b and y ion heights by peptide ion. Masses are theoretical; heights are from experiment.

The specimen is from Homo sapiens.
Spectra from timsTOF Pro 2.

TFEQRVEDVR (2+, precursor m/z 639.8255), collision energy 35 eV
mass=274.187;height=690 = y2,
mass=378.166;height=139 = b3,
mass=389.214;height=153 = y3,
mass=518.257;height=117 = y4,
mass=617.325;height=149 = y5,
mass=662.326;height=43 = b5,
mass=761.394;height=78 = b6,
mass=890.437;height=43 = b7,
mass=1005.464;height=999 = b8,
mass=1030.528;height=43 = y8,
mass=1104.532;height=121 = b9

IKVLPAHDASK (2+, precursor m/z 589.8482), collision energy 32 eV
mass=341.255;height=182 = b3,
mass=420.209;height=91 = y4,
mass=454.339;height=83 = b4,
mass=557.268;height=520 = y5,
mass=628.305;height=83 = y6,
mass=725.358;height=999 = y7,
mass=838.442;height=206 = y8,
mass=937.510;height=396 = y9

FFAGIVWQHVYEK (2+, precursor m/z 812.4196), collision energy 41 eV
mass=276.155;height=223 = y2,
mass=295.144;height=143 = b2,
mass=366.181;height=304 = b3,
mass=423.203;height=832 = b4,
mass=439.219;height=459 = y3,
mass=536.287;height=292 = b5,
mass=538.287;height=149 = y4,
mass=635.355;height=341 = b6,
mass=675.346;height=999 = y5,
mass=803.405;height=329 = y6,
mass=949.493;height=62 = b8,
mass=989.484;height=887 = y7,
mass=1088.552;height=658 = y8,
mass=1185.620;height=273 = b10,
mass=1201.636;height=130 = y9,
mass=1258.658;height=74 = y10,
mass=1329.695;height=242 = y11,
mass=1348.684;height=186 = b11,
mass=1476.763;height=62 = y12,
mass=1477.726;height=81 = b12

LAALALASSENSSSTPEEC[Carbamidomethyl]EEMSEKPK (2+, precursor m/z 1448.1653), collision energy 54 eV
mass=372.261;height=590 = y3,
mass=440.287;height=114 = b5,
mass=501.303;height=272 = y4,
mass=1128.589;height=999 = b12,
mass=1137.491;height=522 = y9

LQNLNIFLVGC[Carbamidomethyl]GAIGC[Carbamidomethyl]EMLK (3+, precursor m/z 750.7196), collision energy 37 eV
mass=356.193;height=293 = b3,
mass=425.712;height=586 = y7++,
mass=569.756;height=373 = y10++,
mass=583.320;height=733 = b5,
mass=598.267;height=999 = y11++,
mass=680.311;height=133 = y5,
mass=696.404;height=133 = b6,
mass=737.332;height=386 = y6,
mass=843.472;height=400 = b7,
mass=850.416;height=599 = y7,
mass=921.453;height=133 = y8,
mass=956.556;height=133 = b8,
mass=978.475;height=706 = y9,
mass=1138.505;height=133 = y10,
mass=1195.527;height=519 = y11

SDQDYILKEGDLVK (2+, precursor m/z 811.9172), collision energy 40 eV
mass=246.181;height=999 = y2,
mass=331.125;height=726 = b3,
mass=359.265;height=779 = y3,
mass=446.152;height=921 = b4,
mass=474.292;height=350 = y4,
mass=531.314;height=636 = y5,
mass=609.215;height=584 = b5,
mass=660.356;height=324 = y6,
mass=722.299;height=700 = b6,
mass=788.451;height=986 = y7,
mass=835.383;height=156 = b7,
mass=901.535;height=818 = y8,
mass=1014.619;height=376 = y9,
mass=1092.521;height=272 = b9,
mass=1149.542;height=298 = b10,
mass=1177.683;height=818 = y10,
mass=1264.569;height=285 = b11,
mass=1292.710;height=130 = y11,
mass=1377.653;height=130 = b12,
mass=1476.722;height=700 = b13

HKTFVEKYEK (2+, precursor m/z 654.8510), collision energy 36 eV
mass=266.161;height=986 = b2,
mass=439.219;height=999 = y3,
mass=567.314;height=519 = y4,
mass=613.346;height=272 = b5,
mass=696.356;height=337 = y5,
mass=742.388;height=818 = b6,
mass=795.425;height=519 = y6,
mass=870.483;height=532 = b7,
mass=1033.547;height=156 = b8,
mass=1043.541;height=649 = y8

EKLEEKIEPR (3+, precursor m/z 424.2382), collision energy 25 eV
mass=272.172;height=765 = y2,
mass=386.222;height=882 = y6++,
mass=401.214;height=765 = y3,
mass=450.743;height=571 = y7++,
mass=500.271;height=285 = b4,
mass=507.285;height=415 = y8++,
mass=514.298;height=999 = y4,
mass=629.314;height=454 = b5,
mass=642.393;height=350 = y5,
mass=757.409;height=584 = b6,
mass=771.436;height=454 = y6

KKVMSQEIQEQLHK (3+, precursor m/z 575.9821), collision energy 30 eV
mass=356.266;height=193 = b3,
mass=391.711;height=387 = y6++,
mass=397.256;height=999 = y3,
mass=416.223;height=677 = b7++,
mass=487.306;height=967 = b4,
mass=525.314;height=806 = y4,
mass=574.338;height=644 = b5,
mass=620.320;height=370 = y10++,
mass=654.357;height=854 = y5,
mass=685.840;height=790 = y11++,
mass=702.397;height=403 = b6,
mass=782.416;height=177 = y6,
mass=799.422;height=467 = y13++,
mass=831.439;height=177 = b7,
mass=895.500;height=774 = y7,
mass=944.523;height=370 = b8,
mass=1239.633;height=193 = y10

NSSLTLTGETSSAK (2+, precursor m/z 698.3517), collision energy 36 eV
mass=493.262;height=375 = y5,
mass=503.246;height=196 = b5,
mass=679.326;height=874 = y7,
mass=780.373;height=464 = y8,
mass=893.457;height=624 = y9,
mass=994.505;height=999 = y10,
mass=1091.521;height=589 = b11,
mass=1107.589;height=482 = y11

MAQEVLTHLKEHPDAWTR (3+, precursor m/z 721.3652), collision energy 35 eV
mass=276.167;height=999 = y2,
mass=331.143;height=466 = b3,
mass=373.185;height=543 = y6++,
mass=460.186;height=262 = b4,
mass=533.283;height=378 = y4,
mass=559.254;height=437 = b5,
mass=626.825;height=485 = y10++,
mass=648.310;height=107 = y5,
mass=672.339;height=262 = b6,
mass=695.355;height=475 = y11++,
mass=709.366;height=252 = b12++,
mass=745.363;height=281 = y6,
mass=745.879;height=213 = y12++,
mass=802.421;height=485 = y13++,
mass=851.955;height=659 = y14++,
mass=882.422;height=242 = y7,
mass=910.445;height=126 = b8,
mass=916.476;height=437 = y15++,
mass=943.965;height=97 = b16++,
mass=980.505;height=776 = y16++,
mass=1011.464;height=427 = y8,
mass=1016.024;height=475 = y17++,
mass=1139.559;height=213 = y9,
mass=1252.643;height=330 = y10

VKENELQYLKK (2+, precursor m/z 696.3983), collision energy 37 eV
mass=275.208;height=551 = y2,
mass=357.213;height=413 = b3,
mass=388.292;height=138 = y3,
mass=471.256;height=126 = b4,
mass=551.355;height=999 = y4,
mass=600.299;height=609 = b5,
mass=679.414;height=258 = y5,
mass=713.383;height=57 = b6,
mass=792.498;height=321 = y6,
mass=841.441;height=155 = b7,
mass=921.540;height=63 = y7,
mass=1004.505;height=132 = b8,
mass=1035.583;height=321 = y8,
mass=1117.589;height=339 = b9,
mass=1164.626;height=57 = y9,
mass=1245.684;height=132 = b10,
mass=1292.721;height=132 = y10

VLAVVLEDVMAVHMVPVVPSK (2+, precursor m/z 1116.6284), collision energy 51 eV
mass=213.160;height=999 = b2,
mass=331.198;height=625 = y3,
mass=383.265;height=103 = b4,
mass=482.334;height=93 = b5,
mass=626.387;height=728 = y6,
mass=856.496;height=252 = y8,
mass=938.556;height=205 = b9,
mass=1069.596;height=205 = b10,
mass=1092.623;height=243 = y10,
mass=1140.633;height=308 = b11,
mass=1294.701;height=271 = y12,
mass=1376.761;height=215 = b13,
mass=1508.796;height=103 = y14

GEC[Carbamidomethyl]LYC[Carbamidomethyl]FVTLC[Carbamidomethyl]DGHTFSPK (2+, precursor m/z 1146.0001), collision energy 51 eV
mass=244.166;height=278 = y2,
mass=331.198;height=468 = y3,
mass=347.102;height=341 = b3,
mass=460.186;height=291 = b4,
mass=579.314;height=354 = y5,
mass=623.249;height=291 = b5,
mass=783.280;height=911 = b6,
mass=888.421;height=354 = y8,
mass=930.348;height=367 = b7,
mass=1029.417;height=569 = b8,
mass=1048.452;height=999 = y9,
mass=1130.464;height=569 = b9,
mass=1161.536;height=392 = y10,
mass=1262.583;height=405 = y11,
mass=1361.652;height=266 = y12,
mass=1518.606;height=126 = b12